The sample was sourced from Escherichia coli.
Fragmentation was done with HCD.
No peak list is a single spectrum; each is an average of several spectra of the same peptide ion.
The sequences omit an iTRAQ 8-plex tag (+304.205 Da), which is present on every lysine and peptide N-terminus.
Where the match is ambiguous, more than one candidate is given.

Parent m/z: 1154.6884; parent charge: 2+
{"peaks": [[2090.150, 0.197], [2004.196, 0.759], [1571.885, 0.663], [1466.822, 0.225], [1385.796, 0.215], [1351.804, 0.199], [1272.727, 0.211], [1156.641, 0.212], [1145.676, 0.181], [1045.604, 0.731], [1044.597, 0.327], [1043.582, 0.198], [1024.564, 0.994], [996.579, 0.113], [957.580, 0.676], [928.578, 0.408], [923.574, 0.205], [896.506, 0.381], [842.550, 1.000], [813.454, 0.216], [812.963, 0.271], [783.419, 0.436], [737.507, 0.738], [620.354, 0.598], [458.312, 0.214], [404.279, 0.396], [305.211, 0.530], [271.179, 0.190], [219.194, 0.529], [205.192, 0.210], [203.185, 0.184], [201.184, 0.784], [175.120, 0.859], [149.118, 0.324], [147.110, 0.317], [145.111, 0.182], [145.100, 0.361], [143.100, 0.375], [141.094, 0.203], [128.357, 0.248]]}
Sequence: KGELTVDDSAIIGIIR
Reliability: secure
Share of listed intensity explained: 46%
Source protein: Lon protease (lon, P0A9M0)
Position in protein: 518-533
Marked peaks: y1 (175.120) | y4 (458.312) | y8 (842.550) | y9 (957.580) | y12 (1272.727) | y13 (1385.796) | y15 (1571.885) | b1 (737.507) | b3 (923.574) | b7 (1351.804) | b8 (1466.822) | b10²⁺ (812.963) | y2-NH3 (271.179) | b14-NH3 (2004.196) | parent-H2O²⁺ (1145.676) | tag ion (305.211) | b10²⁺ iso1 (813.454)